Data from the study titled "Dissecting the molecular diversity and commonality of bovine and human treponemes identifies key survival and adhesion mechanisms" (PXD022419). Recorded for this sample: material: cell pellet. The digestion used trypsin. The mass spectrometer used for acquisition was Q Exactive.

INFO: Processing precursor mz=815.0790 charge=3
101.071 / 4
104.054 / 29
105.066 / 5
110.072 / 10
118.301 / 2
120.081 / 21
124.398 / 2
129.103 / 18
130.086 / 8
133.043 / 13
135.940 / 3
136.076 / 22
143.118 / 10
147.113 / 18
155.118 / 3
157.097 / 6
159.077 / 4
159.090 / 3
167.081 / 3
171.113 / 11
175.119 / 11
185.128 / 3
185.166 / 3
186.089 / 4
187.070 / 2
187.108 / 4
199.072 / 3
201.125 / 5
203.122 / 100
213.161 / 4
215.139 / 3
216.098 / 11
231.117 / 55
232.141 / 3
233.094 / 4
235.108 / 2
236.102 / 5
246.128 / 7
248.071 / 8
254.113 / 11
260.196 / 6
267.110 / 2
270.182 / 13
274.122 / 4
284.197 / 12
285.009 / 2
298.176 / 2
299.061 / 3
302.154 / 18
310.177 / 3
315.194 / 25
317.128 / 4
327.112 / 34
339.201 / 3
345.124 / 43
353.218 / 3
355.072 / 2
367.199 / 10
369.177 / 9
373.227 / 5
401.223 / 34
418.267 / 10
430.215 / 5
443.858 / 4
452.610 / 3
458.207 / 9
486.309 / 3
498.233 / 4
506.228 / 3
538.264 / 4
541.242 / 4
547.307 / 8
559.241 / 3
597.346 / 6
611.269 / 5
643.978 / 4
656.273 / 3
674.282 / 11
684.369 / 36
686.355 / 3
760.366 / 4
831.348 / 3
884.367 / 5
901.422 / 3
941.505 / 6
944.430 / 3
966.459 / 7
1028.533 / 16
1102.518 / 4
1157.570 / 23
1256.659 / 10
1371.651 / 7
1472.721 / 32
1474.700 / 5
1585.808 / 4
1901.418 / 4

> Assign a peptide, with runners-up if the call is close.
MVIGIPSC(cam)ITDVESSAVHESALK - 0.99

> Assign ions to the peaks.
- 104.054: imm(M)
- 110.072: imm(H)
- 129.103: y1-H2O
- 130.086: y1-NH3
- 133.043: imm(C(cam))
- 143.118: int(IG-CO)
- 147.113: y1
- 159.077: int(SA)
- 171.113: int(IG)
- 185.128: int(AL)
- 185.166: int(VI-CO)
- 201.125: y4-NH3^2
- 203.122: a2
- 213.161: int(VI)
- 215.139: int(IT)
- 231.117: b2
- 246.128: int(C(cam)I-CO)
- 248.071: int(SC(cam))
- 260.196: y2
- 267.110: int(HE)
- 270.182: int(VIG)
- 274.122: int(C(cam)I)
- 284.197: int(IGI)
- 298.176: int(IPS)
- 327.112: int(PSC(cam)-H2O)
- 345.124: int(PSC(cam))
- 373.227: a4
- 401.223: b4
- 418.267: y4
- 458.207: int(IPSC(cam))
- 547.307: y5
- 674.282: int(PSC(cam)ITD)
- 684.369: y6
- 686.355: y13^2
- 941.505: y9
- 1028.533: y10
- 1157.570: y11
- 1256.659: y12
- 1371.651: y13
- 1472.721: y14
- 1585.808: y15
Likely also present: GDKEDATNLVEGLDAGVYVGMYK (3+), giving y2 310.177, y6 760.366, b8 831.348, b9 944.430, y10 1102.518